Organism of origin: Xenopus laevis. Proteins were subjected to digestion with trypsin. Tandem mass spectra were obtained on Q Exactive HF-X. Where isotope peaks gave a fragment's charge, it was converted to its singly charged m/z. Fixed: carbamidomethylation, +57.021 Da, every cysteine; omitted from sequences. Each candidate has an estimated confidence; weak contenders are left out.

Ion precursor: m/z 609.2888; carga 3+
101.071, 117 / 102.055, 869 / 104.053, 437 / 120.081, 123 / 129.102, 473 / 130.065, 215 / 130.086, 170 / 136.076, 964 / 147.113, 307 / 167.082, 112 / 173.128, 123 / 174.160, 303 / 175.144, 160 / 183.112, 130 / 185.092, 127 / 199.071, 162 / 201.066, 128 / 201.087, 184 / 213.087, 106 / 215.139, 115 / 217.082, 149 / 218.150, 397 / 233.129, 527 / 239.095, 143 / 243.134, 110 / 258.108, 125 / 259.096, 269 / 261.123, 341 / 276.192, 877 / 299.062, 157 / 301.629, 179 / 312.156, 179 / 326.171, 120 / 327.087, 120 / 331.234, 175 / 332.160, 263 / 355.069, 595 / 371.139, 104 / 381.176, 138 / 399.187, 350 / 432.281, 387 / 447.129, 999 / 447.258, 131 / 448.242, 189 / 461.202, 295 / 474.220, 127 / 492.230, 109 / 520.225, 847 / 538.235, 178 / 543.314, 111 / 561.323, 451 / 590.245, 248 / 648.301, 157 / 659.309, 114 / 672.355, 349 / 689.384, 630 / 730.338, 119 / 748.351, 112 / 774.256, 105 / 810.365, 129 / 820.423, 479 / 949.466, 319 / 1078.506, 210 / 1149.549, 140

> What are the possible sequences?
ESLSPYAEEMQETLAK
Conf.: very strong

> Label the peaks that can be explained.
147.113,y1
218.150,y2
331.234,y3
432.281,y4
561.323,y5
689.384,y6
820.423,y7
949.466,y8
1078.506,y9
1149.549,y10
217.082,b2
748.351,b7
129.102,y1-H2O
130.086,y1-NH3
543.314,y5-H2O
672.355,y6-NH3
648.301,y11-NH3++
199.071,b2-H2O
312.156,b3-H2O
399.187,b4-H2O
659.309,b6-H2O
730.338,b7-H2O
102.055,a1
167.082,internal SP-H2O
185.092,internal SP
201.087,internal AE
215.139,internal TL
233.129,internal PY-CO
258.108,internal QE
261.123,internal PY
332.160,internal PYA
461.202,internal PYAE
590.245,internal PYAEE
101.071,imm Q
104.053,imm M
136.076,imm Y

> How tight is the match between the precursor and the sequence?
The m/z calculates to 609.2890, so the error is -0.3 ppm.

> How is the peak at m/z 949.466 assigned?
You are looking at y8 at m/z 949.466, which corresponds to the last 8 residues (EMQETLAK), charge 1+.

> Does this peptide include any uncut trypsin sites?
It has none.

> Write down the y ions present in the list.
y1, y2, y3, y4, y5, y6, y7, y8, y9 and y10.